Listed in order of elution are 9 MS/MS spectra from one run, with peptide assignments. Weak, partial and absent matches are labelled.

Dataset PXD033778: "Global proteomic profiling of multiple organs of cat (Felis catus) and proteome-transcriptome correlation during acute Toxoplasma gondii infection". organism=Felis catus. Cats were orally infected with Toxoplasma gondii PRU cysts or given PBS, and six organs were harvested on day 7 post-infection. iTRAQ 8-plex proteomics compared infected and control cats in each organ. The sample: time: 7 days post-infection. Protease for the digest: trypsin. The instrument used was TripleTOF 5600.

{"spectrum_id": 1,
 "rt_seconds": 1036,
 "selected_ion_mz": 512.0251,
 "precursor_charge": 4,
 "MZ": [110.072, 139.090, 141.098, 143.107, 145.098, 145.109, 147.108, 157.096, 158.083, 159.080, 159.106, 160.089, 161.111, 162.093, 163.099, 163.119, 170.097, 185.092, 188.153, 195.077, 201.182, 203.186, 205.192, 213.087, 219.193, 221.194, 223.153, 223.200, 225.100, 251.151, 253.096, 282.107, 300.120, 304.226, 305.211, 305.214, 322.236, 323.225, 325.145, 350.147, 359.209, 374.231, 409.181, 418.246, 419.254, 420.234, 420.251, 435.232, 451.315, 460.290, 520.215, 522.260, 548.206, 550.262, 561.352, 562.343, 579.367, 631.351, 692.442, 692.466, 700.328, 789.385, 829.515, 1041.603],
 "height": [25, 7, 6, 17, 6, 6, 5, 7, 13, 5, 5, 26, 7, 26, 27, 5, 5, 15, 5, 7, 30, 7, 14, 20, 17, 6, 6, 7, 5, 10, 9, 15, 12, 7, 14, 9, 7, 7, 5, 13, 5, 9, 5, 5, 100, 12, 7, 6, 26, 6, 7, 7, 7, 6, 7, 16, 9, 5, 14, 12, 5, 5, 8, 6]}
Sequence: (+304.21)-NPDSAQSPDHLQK(+304.21) - confident, 99%
Explained intensity: 33%; From protein: Deoxynucleoside triphosphate triphosphohydrolase SAMHD1 (SAMHD1, M3WHZ0); Residues: 601-613; Taxon: Felis catus; Precursor neutral mass: 2044.071 Da
Labelled peaks:
ion	m/z
imm(H)	110.072
PDS-H2O internal	282.107
PDS internal	300.120
whole tag	305.211
b1	419.254
y1	451.315
y2-NH3	562.343
y2	579.367
y3	692.466
b12-NH3^2	789.385
y4	829.515
y6	1041.603

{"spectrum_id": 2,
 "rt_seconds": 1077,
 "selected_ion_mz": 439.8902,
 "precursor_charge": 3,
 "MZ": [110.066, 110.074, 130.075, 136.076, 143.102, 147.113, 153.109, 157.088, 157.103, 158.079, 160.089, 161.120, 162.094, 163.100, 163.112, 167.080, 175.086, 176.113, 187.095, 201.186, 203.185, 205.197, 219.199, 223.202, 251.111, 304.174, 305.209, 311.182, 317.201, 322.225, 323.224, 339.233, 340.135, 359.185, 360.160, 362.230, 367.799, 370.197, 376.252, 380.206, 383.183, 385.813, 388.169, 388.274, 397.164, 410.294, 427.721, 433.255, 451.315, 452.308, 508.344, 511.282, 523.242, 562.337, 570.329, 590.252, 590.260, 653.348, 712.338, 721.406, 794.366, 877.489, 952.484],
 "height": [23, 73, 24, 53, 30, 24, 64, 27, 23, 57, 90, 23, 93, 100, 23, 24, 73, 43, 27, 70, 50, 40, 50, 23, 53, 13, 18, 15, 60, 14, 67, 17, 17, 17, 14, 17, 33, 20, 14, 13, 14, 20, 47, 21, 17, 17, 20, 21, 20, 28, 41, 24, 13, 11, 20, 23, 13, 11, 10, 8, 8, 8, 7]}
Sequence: (+42.01)-SHHWGYGK(+304.21) - fairly confident, 90%
Explained intensity: 11%; From protein: Carbonic anhydrase 2 (CA2, P00921); Residues: 2-9; Taxon: Bos taurus; Precursor neutral mass: 1316.649 Da
Labelled peaks:
ion	m/z
imm(H)	110.074
imm(Y)	136.076
y1	451.315
y2	508.344
b4	590.252

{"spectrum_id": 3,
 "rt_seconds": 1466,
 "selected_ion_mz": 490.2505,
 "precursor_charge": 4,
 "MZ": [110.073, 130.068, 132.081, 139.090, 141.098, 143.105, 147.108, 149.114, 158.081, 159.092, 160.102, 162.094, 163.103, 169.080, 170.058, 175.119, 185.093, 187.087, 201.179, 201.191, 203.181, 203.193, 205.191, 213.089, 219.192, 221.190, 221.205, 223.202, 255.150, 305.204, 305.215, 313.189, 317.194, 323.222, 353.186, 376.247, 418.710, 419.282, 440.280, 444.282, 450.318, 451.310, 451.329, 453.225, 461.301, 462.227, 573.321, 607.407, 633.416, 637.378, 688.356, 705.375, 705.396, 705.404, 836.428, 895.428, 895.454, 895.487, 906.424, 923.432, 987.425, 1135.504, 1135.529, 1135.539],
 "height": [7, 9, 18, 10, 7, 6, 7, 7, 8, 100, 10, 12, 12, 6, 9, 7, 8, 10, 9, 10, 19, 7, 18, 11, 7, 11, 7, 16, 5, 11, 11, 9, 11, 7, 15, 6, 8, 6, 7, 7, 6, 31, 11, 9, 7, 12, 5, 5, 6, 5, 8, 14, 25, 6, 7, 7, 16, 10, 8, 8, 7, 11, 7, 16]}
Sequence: (+304.21)-REDMSPDEGWK(+304.21) - confident, 99%
Explained intensity: 37%; From protein: Titin (TTN, A0ABI8A553); Residues: 20682-20692; Taxon: Felis catus; Precursor neutral mass: 1956.973 Da
Labelled peaks:
ion	m/z
imm(W)	159.092
b3^2	353.186
b4^2	418.710
y1	451.310
b5-H2O^2	453.225
b1	461.301
b5^2	462.227
b2-NH3	573.321
b3-NH3	688.356
b3	705.375
b4	836.428
a5	895.454
b5-NH3	906.424
b5	923.432
b7	1135.539

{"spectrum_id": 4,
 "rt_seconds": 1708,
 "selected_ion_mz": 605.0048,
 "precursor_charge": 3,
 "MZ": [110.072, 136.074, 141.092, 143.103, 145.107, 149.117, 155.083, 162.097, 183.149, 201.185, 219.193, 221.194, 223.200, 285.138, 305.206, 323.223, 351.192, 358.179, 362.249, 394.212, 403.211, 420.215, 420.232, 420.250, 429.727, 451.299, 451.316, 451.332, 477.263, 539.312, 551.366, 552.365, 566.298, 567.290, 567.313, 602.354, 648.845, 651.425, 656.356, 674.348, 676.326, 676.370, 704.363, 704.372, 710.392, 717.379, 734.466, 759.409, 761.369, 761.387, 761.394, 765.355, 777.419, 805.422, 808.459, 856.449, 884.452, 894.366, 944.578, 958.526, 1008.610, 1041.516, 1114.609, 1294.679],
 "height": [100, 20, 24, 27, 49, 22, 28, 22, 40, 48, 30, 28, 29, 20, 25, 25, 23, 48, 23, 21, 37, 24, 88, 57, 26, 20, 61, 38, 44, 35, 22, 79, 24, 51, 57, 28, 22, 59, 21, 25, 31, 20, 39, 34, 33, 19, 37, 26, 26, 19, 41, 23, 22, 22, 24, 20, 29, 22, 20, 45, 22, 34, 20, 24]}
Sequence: (+304.21)-DFHTPIM(+15.99)VTK(+304.21) - confident, 99%
Explained intensity: 36%; Precursor neutral mass: 1811.993 Da
Labelled peaks:
ion	m/z
imm(H)	110.072
PIM(+15.99) internal	358.179
b4-H2O^2	394.212
b4^2	403.211
b1	420.232
y1	451.316
a2	539.312
y2	552.365
b2	567.313
y3	651.425
a3	676.370
b3	704.363
y4-CH4SO	734.466
a4	777.419
b4	805.422
b5-H2O	884.452
y6	1008.610

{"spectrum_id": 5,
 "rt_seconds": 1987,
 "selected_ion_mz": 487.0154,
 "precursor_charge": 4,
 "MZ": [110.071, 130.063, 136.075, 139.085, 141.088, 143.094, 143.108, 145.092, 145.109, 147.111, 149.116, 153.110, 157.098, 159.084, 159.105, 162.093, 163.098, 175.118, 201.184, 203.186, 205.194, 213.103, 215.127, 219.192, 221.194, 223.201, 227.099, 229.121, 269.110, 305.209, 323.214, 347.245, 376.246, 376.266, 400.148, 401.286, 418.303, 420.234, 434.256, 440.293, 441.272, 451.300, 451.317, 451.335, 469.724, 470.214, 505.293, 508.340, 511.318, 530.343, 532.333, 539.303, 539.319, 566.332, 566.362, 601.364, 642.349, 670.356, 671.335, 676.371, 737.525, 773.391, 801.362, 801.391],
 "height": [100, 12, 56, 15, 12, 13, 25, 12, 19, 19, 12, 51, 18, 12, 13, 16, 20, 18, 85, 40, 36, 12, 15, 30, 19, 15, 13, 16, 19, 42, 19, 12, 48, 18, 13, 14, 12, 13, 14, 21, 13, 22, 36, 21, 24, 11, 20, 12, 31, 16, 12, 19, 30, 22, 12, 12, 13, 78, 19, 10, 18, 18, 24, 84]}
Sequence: (+304.21)-AYMMHINTLDK(+304.21) - fairly confident, 95%
Explained intensity: 33%; From protein: F-BAR domain-containing protein (PSTPIP2, A0ABI7YDM8); Residues: 190-200; Taxon: Felis catus; Precursor neutral mass: 1944.032 Da
Labelled peaks:
ion	m/z
imm(H)	110.071
imm(Y)	136.075
b1	376.246
MMH internal	400.148
y1	451.317
b5^2	469.724
a2	511.318
b2	539.319
a3	642.349
b3	670.356
b4	801.391

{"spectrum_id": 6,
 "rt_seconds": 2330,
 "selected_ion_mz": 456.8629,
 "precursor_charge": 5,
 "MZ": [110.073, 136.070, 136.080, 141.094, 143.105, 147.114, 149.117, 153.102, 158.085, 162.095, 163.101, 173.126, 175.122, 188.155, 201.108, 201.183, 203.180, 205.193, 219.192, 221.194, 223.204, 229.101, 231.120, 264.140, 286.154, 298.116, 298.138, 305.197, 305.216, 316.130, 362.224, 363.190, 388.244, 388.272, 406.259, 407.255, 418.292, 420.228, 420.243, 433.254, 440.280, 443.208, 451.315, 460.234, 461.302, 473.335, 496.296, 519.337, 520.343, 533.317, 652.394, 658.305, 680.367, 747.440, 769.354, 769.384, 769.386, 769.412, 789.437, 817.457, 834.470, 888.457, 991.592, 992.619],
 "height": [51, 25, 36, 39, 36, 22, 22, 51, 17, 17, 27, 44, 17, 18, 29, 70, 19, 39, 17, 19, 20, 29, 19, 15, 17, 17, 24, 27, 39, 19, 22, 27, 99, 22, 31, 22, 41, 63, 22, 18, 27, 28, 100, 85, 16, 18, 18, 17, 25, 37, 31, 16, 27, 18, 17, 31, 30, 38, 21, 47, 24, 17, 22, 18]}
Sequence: (+304.21)-TIPMSINDIVK(+304.21)PGMR - fairly confident, 90%
Explained intensity: 13%; From protein: J domain-containing protein (DNAJB4, A0ABI7XK80); Residues: 276-290; Taxon: Felis catus; Precursor neutral mass: 2279.278 Da
Labelled peaks:
ion	m/z
y1	175.122
b1	406.259
y4-NH3	443.208
y4	460.234
y6^2	496.296
b2	519.337
b4	747.440
b5	834.470
y6	991.592

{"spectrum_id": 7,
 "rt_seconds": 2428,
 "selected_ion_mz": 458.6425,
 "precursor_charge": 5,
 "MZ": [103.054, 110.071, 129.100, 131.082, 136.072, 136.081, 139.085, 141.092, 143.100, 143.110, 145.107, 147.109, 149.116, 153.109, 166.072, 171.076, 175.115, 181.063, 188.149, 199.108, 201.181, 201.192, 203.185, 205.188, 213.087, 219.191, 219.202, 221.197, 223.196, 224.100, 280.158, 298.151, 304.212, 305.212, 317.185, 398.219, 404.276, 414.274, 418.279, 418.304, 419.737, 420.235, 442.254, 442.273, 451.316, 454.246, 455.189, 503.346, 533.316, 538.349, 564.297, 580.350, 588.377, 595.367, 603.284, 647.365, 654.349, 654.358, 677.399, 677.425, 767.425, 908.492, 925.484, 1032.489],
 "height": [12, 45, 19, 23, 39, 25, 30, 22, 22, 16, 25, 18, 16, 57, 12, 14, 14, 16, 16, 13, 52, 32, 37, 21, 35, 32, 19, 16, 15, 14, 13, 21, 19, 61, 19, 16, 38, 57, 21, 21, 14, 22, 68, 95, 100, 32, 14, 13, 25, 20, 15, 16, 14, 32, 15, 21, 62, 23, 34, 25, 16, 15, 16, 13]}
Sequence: (+304.21)-HPDLASFFESASTGSK(+304.21) - fairly confident, 90%
Explained intensity: 32%; From protein: Fibrinogen alpha chain (FGA, A0ABI7Z0H7); Residues: 552-567; Taxon: Felis catus; Precursor neutral mass: 2288.176 Da
Labelled peaks:
ion	m/z
imm(H)	110.071
whole tag	305.212
a1	414.274
b5^2	419.737
b1	442.273
y1	451.316
b6-H2O^2	454.246
y2	538.349
y3	595.367
b3	654.349
b4	767.425
b6	925.484

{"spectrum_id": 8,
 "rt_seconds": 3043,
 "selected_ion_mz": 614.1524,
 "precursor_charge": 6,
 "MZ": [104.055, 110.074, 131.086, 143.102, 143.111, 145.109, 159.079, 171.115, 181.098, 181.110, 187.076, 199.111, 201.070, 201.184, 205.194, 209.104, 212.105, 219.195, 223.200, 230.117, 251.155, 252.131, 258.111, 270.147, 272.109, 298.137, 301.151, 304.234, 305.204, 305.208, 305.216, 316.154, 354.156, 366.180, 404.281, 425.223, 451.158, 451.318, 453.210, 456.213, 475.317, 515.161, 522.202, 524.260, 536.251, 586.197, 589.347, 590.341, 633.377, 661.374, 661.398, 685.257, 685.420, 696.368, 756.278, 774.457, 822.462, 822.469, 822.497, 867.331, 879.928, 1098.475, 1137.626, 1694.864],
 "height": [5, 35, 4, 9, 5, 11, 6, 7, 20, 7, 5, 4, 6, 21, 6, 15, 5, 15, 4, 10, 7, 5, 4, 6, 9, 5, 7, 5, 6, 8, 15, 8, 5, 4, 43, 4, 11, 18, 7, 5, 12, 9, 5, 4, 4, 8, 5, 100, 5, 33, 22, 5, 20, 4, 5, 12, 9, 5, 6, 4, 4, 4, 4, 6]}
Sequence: (+304.21)-VADALTQAVAHM(+15.99)DDLPTAMSALSDLHAYK(+304.21) - leaning, 80%; else (+304.21)-VADALTQAVAHMDDLPTAM(+15.99)SALSDLHAYK(+304.21) - doubtful, 10%
The site of the modification is ambiguous.
Precursor neutral mass: 3678.871 Da
Labelled peaks, taking the likeliest candidate:
ion	m/z
imm(M)	104.055
imm(H)	110.074
AH internal	209.104
TQA internal	301.151
b1	404.281
y1	451.318
SDLH internal	453.210
b2	475.317
b3	590.341
b4	661.374
y3	685.420
y10-NH3^2	696.368
b5	774.457
y4	822.469
b14^2	879.928
y7	1137.626
y13-NH3	1694.864

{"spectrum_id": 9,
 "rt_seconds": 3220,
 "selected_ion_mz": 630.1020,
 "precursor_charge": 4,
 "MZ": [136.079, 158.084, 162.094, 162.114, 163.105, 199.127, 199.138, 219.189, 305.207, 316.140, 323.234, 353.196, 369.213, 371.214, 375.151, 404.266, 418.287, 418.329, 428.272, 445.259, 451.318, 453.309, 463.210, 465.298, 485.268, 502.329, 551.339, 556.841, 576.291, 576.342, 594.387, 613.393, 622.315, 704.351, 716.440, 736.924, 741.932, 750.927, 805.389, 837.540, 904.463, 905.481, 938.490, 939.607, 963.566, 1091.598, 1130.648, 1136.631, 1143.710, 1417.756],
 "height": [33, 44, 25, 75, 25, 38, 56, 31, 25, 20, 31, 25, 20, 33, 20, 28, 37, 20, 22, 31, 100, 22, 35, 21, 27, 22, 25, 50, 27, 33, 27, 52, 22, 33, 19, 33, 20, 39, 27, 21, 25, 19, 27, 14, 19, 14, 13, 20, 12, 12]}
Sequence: (+304.21)-K(+304.21)VFELMGSIVTQIAC(+57.02)GR - confident, 99%
Explained intensity: 22%; From protein: HECT domain-containing protein (HERC4, A0ABI7Z8A8); Residues: 287-303; Taxon: Felis catus; Precursor neutral mass: 2516.379 Da
Labelled peaks:
ion	m/z
y3-NH3	375.151
y4	463.210
b4^2	556.841
y5	576.291
b5^2	613.393
y6	704.351
b8-H2O^2	741.932
b8^2	750.927
y7	805.389
y8	904.463